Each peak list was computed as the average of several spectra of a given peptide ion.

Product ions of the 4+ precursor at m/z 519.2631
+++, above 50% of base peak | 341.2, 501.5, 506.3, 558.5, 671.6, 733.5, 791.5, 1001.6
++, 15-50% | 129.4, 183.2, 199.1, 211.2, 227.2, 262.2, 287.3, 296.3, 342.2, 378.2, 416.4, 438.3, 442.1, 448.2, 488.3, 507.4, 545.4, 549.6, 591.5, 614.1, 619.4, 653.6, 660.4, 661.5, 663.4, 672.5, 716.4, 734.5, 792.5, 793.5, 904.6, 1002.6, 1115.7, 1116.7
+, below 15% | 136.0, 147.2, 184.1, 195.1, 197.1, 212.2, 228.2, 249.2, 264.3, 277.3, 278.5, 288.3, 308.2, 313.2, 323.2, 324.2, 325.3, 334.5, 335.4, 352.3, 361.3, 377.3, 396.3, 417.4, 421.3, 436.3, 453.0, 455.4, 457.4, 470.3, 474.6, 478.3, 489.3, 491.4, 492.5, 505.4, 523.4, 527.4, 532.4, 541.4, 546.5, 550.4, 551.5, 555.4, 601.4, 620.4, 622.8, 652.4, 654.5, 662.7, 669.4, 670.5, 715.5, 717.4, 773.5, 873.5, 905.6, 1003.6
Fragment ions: 147.2 [y1], 377.3 [b3], 416.4 [y3], 448.2 [y11^3+], 453.0 [y7^2+], 478.3 [a4], 488.3 [b4-18], 501.5 [y8^2+], 506.3 [b4], 507.4 [b4 13C], 527.4 [y4-18], 545.4 [y4], 546.5 [y4 13C], 558.5 [y9^2+], 601.4 [b5-18], 619.4 [b5], 620.4 [b5 13C], 660.4 [y5], 661.5 [y5 13C], 671.6 [y11^2+], 716.4 [b6-17], 717.4 [b6-17 13C], 733.5 [b6], 734.5 [b6 13C], 773.5 [y6-18], 791.5 [y6], 792.5 [y6 13C], 904.6 [y7], 905.6 [y7 13C], 1001.6 [y8], 1002.6 [y8 13C], 1115.7 [y9], 1116.7 [y9 13C]
Proposed peptide: KTM[Oxidation]EINPENPIMDELRK (high, 99%)
Modified residues: oxidation on M3
Formula: C87H148N24O30S2
Theoretical neutral mass: 2073.0235 Da
Intensity explained: 52%
Stretches of unproven order: K1-M3, P7-E8, L15-R16

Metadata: Sample source (organism): Zea mays. Note that fragmentation was by HCD. Fragment m/z values are accurate only to about 0.5.